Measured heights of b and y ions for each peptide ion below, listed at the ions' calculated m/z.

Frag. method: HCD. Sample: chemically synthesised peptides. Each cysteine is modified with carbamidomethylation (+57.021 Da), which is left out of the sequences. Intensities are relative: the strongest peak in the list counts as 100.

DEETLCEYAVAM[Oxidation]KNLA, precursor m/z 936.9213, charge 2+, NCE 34
203.139 8 y2
245.077 100 b2
317.182 3 y3
374.119 51 b3
445.277 33 y4
475.167 45 b4
588.251 12 b5
592.312 19 y5
663.349 31 y6
748.282 4 b6
762.418 10 y7
833.455 12 y8
877.324 3 b7
996.518 6 y9
1111.425 3 b9
1125.561 5 y10
1285.592 5 y11

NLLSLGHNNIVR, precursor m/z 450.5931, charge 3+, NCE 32
175.119 32 y1
228.134 32 b2
274.187 16 y2
341.218 12 b3
376.712 67 y6++
387.271 9 y3
405.222 88 y7++
425.233 1 b8++
428.250 1 b4
461.764 44 y8++
501.314 24 y4
505.281 100 y9++
561.823 49 y10++
615.357 75 y5
618.365 2 y11++
752.416 22 y6
809.438 65 y7
849.458 2 b8
922.522 13 y8
1009.554 9 y9

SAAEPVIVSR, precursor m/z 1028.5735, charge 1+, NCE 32
175.119 30 y1
230.114 5 b3
262.151 9 y2
359.156 9 b4
555.277 15 b6
668.361 22 b7
670.425 100 y6

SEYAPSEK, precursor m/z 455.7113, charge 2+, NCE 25
147.113 3 y1
217.082 54 b2
347.674 5 y6++
363.187 2 y3
380.145 11 b3
451.182 3 b4
460.240 37 y4
531.277 21 y5
694.341 100 y6

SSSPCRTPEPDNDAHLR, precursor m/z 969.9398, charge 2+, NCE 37
175.119 55 y1
288.203 15 y2
496.299 100 y4
675.288 17 b6
725.369 58 y6
776.336 18 b7
937.449 50 y8
1002.431 22 b9
1163.544 51 y10
1214.511 37 b11
1443.580 48 b13
1764.761 11 b16

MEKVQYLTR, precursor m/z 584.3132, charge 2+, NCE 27
175.119 29 y1
261.090 19 b2
276.167 11 y2
389.185 19 b3
389.251 10 y3
454.272 100 y7++
488.254 34 b4
518.793 25 y8++
680.373 88 y5
779.441 60 y6
907.536 37 y7
1036.579 12 y8

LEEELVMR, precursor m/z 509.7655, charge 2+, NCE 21
175.119 5 y1
243.134 69 b2
306.159 13 y2
372.177 9 b3
388.702 4 y6++
405.228 15 y3
453.223 5 y7++
501.219 5 b4
518.312 14 y4
614.303 4 b5
647.354 20 y5
713.372 3 b6
776.397 100 y6
844.412 1 b7
905.440 17 y7

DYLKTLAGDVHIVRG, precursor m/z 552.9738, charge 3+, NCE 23
279.098 17 b2
291.180 30 y5++
331.209 11 y3
340.714 100 y6++
392.182 8 b3
398.227 4 y7++
426.738 5 y8++
444.293 23 y4
462.257 11 y9++
518.799 9 y10++
520.277 4 b4
569.322 50 y11++
581.352 21 y5
607.314 21 b11++
633.370 35 y12++
663.856 4 b12++
689.912 19 y13++
923.506 3 y9
977.494 31 b9
1076.562 6 b10

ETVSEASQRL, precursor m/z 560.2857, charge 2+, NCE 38
132.102 3 y1
231.098 14 b2
288.203 8 y2
416.262 7 y3
503.294 29 y4
574.331 65 y5
703.373 27 y6
790.405 100 y7
889.474 35 y8
990.521 3 y9

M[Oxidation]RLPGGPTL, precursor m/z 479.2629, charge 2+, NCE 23
132.102 19 y1
233.150 1 y2
304.144 8 b2
314.665 9 b6++
330.202 24 y3
363.192 31 b7++
387.224 7 y4
413.716 90 b8++
417.228 54 b3
444.245 3 y5
514.281 4 b4
541.298 40 y6
571.302 18 b5
628.324 100 b6
654.382 6 y7
810.483 1 y8
826.424 34 b8

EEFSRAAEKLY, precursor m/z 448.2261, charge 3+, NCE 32
182.081 94 y1
259.092 6 b2
295.165 45 y2
312.174 4 y5++
423.260 12 y3
425.743 15 y7++
469.259 100 y8++
542.793 56 y9++
552.303 9 y4
581.299 6 b10++
607.314 7 y10++
623.340 4 y5
694.377 4 y6

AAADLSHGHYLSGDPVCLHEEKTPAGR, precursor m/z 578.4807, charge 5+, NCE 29
143.081 84 b2
175.119 9 y1
200.619 60 y4++
214.119 13 b3
232.140 7 y2
251.143 15 y5++
303.178 22 y3
329.146 14 b4
379.711 2 y7++
400.230 100 y4
430.704 18 b9++
433.215 3 y11+++
442.230 4 b5
444.233 3 y8++
465.881 2 b14+++
466.238 2 y12+++
498.589 76 y13+++
501.278 17 y5
512.236 23 b10++
512.762 31 y9++
529.262 4 b6
536.931 5 y14+++
555.939 4 y15+++
568.778 13 b11++
569.304 27 y10++
584.949 10 y16+++
612.294 10 b12++
622.644 4 y17+++
640.805 20 b13++
649.320 89 y11++
666.321 5 b7
698.318 82 b14++
722.685 3 y19+++
723.342 3 b8
746.844 9 b15++
747.380 89 y13++
758.416 9 y7
787.378 5 y21+++
796.379 5 b16++
796.706 6 b22+++
804.894 8 y14++
816.389 10 y22+++
833.404 17 y15++
854.084 4 y23+++
860.401 10 b9
876.920 42 y16++
887.458 8 y8
892.426 4 y24+++
933.462 7 y17++
1024.517 8 y9
1395.629 3 b14